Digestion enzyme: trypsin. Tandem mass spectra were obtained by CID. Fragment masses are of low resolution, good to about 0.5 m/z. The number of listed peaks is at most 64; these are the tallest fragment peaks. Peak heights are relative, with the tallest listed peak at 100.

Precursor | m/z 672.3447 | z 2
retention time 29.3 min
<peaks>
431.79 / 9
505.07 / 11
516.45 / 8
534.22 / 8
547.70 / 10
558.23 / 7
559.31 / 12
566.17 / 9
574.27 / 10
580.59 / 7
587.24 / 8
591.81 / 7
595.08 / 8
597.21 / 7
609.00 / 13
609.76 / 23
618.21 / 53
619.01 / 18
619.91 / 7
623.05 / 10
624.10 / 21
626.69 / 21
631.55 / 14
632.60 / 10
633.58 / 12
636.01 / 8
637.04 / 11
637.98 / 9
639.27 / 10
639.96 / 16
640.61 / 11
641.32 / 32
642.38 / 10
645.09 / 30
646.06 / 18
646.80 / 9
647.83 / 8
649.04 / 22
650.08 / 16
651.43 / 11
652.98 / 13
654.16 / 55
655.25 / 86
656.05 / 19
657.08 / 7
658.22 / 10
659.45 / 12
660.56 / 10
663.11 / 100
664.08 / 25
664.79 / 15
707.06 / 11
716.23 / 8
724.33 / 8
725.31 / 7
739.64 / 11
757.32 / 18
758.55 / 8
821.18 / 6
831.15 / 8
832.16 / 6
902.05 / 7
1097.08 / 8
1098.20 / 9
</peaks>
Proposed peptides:
1. QLAEADAAVEAQK, 75%
Observed mass: 1342.675 Da
Interpreted peaks: 516.45 [y10++], 574.27 [y5], 663.11 [prec-H2O++], 716.23 [y7]